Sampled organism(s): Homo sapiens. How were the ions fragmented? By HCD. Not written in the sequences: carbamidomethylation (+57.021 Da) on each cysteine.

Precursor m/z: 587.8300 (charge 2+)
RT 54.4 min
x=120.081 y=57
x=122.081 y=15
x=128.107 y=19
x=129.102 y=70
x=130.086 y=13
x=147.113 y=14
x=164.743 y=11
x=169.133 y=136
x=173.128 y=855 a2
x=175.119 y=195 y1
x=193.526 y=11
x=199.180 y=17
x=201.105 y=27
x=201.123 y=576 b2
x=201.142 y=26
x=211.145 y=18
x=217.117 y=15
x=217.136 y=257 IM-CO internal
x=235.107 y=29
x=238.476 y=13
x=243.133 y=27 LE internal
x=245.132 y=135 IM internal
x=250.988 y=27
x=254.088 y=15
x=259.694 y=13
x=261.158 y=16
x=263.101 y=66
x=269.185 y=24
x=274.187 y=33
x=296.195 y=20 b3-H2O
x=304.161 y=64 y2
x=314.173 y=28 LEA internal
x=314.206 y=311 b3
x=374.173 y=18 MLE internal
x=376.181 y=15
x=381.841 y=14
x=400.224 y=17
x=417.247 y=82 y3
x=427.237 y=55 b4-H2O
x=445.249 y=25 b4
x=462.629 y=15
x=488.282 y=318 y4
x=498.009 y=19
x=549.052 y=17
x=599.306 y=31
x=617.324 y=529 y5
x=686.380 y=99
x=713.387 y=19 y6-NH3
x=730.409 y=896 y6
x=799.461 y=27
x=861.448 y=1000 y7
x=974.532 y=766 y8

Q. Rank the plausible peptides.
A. SIIMLEALER 0.99

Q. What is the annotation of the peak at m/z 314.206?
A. m/z: 314.206 | Ion: b3 | Description: the first 3 residues (SII), charge 1+

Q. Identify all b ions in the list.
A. b2, b3 and b4.